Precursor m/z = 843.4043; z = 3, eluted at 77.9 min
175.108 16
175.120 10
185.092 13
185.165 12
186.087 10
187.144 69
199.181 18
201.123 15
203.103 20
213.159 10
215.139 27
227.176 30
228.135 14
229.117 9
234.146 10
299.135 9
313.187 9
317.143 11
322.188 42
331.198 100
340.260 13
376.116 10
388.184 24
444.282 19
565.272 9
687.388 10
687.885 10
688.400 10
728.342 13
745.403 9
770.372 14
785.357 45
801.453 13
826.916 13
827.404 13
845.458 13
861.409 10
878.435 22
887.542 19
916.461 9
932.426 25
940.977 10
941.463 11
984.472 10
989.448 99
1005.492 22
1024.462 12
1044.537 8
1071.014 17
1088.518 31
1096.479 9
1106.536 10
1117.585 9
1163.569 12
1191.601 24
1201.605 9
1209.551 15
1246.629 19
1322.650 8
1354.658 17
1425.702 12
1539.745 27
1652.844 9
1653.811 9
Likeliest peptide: TTNAMEDIINAYFQDKNDIPSK
ID confidence: 0.99
Mods: none; Precursor error: +0.4 ppm; Share of listed intensity explained: 55%; Cleavages seen: 16 of 21; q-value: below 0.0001; Neutral mass: 2527.191 Da; Residues the ladder does not order: D7-I8, K16-D18, S21-K22
Ion assignments: y_2 (234.146), y_3 (331.198), y_4 (444.282), y_7 (801.453), y_8 (916.461), y_9 (1044.537), y_10 (1191.601), y_11 (1354.658), y_12 (1425.702), y_13 (1539.745), y_13^2 (770.372), y_14 (1652.844), y_14^2 (826.916), y_16^2 (940.977), y_17^2 (1005.492), y_18^2 (1071.014), y_19^2 (1106.536), y_20^2 (1163.569), b_2 (203.103), b_3 (317.143), b_4 (388.184), b_9 (989.448), y_3-18 (313.187), b_2-18 (185.092), b_3-18 (299.135), a_2 (175.108), int. NA (186.087), int. II-28 (199.181), int. DI-28 (201.123), int. II (227.176), int. IN (228.135), int. DI (229.117), int. MED (376.116)

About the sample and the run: This one is from Maribacter sp. MAR_2009_72. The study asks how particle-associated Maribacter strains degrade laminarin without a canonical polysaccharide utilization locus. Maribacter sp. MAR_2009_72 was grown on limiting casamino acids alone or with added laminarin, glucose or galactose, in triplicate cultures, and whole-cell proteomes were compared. Conditions of this sample: strain: MAR_2009_72 (DSM 29384); material: cells; medium: HaHa_100V with 0.3 g/L casamino acids; treatment: galactose; dose: 2 g/L; time: harvest at OD600 0.25. Cleavage enzyme: trypsin. MS2 spectra: HCD, acquired on Q Exactive HF.